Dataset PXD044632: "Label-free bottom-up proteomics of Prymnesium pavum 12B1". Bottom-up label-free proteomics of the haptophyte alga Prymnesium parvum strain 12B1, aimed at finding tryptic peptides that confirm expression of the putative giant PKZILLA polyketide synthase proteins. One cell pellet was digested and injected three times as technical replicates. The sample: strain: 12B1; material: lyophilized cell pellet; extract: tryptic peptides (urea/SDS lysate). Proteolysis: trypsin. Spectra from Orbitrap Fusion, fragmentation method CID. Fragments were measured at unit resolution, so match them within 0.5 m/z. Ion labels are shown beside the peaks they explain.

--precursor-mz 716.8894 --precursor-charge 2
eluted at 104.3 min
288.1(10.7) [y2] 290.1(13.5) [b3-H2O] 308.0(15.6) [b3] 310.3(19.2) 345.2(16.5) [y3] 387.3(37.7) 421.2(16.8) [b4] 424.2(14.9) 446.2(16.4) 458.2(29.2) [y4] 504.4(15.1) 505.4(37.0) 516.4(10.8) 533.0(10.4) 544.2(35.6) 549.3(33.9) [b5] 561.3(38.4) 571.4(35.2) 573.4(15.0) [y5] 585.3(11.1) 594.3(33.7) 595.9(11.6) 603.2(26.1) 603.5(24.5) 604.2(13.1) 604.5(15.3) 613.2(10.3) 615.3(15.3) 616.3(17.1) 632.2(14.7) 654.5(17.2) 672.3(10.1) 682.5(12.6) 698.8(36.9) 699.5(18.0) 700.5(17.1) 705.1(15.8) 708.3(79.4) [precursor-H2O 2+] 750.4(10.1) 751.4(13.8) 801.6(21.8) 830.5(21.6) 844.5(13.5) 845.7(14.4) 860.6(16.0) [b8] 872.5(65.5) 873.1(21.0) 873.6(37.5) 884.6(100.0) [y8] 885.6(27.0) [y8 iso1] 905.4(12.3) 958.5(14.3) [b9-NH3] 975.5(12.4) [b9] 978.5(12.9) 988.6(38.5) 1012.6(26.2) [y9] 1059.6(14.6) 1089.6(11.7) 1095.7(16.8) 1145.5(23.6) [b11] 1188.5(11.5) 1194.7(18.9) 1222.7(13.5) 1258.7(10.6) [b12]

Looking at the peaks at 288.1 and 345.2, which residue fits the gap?
The observed gap, 57.1, agrees with the residue mass of glycine (G), 57.0.

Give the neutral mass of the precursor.
Evaluating 2 × (m/z − 1.00728) gives 1431.764 Da.

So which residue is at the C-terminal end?
Arginine, R.

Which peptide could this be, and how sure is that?
GSYLQPLTDLGLR
Certainty: 99%

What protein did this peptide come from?
Uncharacterized protein (AB1Y20_007343, A0AB34IUX3), residues 755 to 767.

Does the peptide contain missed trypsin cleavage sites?
Missed sites: 0.

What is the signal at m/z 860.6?
Identity of m/z 860.6: b8 - the first 8 residues (GSYLQPLT), charge 1+.